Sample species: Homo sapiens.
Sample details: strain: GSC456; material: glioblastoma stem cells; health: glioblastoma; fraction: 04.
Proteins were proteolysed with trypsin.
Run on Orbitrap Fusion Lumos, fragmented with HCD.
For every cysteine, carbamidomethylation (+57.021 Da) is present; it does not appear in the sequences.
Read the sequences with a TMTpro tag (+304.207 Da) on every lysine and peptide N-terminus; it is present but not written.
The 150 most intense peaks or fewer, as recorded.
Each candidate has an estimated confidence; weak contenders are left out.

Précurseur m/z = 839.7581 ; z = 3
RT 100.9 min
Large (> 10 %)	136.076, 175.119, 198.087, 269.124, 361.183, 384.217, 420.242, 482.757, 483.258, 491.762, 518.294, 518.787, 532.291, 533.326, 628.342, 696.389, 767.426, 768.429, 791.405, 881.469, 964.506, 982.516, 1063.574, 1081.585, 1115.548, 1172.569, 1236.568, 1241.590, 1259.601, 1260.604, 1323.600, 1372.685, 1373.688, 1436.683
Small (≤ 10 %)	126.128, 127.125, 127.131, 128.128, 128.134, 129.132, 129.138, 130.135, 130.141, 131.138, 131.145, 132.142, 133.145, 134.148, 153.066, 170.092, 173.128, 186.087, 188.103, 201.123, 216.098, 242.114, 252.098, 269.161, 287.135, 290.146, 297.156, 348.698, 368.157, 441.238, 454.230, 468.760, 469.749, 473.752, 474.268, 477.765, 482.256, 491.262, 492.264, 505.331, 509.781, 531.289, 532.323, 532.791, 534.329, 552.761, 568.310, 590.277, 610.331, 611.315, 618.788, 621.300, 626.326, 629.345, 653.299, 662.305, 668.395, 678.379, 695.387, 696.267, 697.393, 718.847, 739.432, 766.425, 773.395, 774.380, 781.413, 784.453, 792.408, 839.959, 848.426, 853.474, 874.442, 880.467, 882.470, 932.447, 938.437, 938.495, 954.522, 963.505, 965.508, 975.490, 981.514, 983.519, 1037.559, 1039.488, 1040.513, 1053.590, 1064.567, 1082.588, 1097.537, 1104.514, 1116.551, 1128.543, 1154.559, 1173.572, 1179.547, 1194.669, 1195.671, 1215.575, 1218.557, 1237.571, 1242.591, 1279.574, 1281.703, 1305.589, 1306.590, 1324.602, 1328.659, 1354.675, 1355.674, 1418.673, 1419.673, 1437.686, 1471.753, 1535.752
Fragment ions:
y1	175.119
y2	290.146
y3	361.183
y4	474.268
y5	531.289
y6	628.342
y7	791.405
y8	938.437
y9	1039.488
y11	1179.547
y11++	590.277
y12	1236.568
y12++	618.788
y13	1323.600
y13++	662.305
y14	1436.683
y14++	718.847
y15	1535.752
b1	420.242
b2	533.326
b3	696.389
b4	767.426
b5	881.469
b6	982.516
b7	1081.585
b8	1194.669
b9	1281.703
y6-H2O	610.331
y6-NH3	611.315
y7-H2O	773.395
y7-NH3	774.380
y8-CH4SO	874.442
y9-CH4SO	975.490
y10-H2O	1104.514
y10-H2O++	552.761
y11-CH4SO	1115.548
y12-CH4SO	1172.569
y12-H2O	1218.557
y13-CH4SO	1259.601
y13-H2O	1305.589
y13-H2O++	653.299
y14-CH4SO	1372.685
y14-H2O	1418.673
y15-CH4SO	1471.753
y20-H2O++	1040.513
b3-H2O	678.379
b6-H2O	964.506
b7-H2O	1063.574
a2	505.331
a3	668.395
a4	739.432
a5	853.474
a6	954.522
a7	1053.590
int. TV-CO	173.128
int. AN	186.087
int. NT-CO	188.103
int. GGT(-h2o)	198.087
int. TV	201.123
int. NT	216.098
int. GT(-h2o)T	242.114
int. ANT-H2O	269.124
int. ANT	287.135
int. PGIAD	454.230
Imm-Y	136.076
reporter	126.128
reporter	127.125
reporter	127.131
reporter	128.128
reporter	128.134
reporter	129.132
reporter	129.138
reporter	130.135
reporter	130.141
reporter	131.138
reporter	131.145
reporter	132.142
reporter	133.145
reporter	134.148
b2 isotope	534.329
y6 isotope	629.345
b3 isotope	697.393
b4 isotope	768.429
y7 isotope	792.408
b5 isotope	882.470
b6-H2O isotope	965.508
b6 isotope	983.519
b7 isotope	1082.588
y11-CH4SO isotope	1116.551
y12-CH4SO isotope	1173.572
b8 isotope	1195.671
y12 isotope	1237.571
y13-CH4SO isotope	1260.604
y13-H2O isotope	1306.590
y13 isotope	1324.602
y14-CH4SO isotope	1373.688
y14-H2O isotope	1419.673
y14 isotope	1437.686
Best hit: DLYANTVLSGGT(-h2o)TM(ox)YPGIADR
How sure: more likely than not, 80%
Alternative assignments: DLYANTVLSGGTT(-h2o)M(ox)YPGIADR (less likely, 5%)
These differ only in where the modification sits.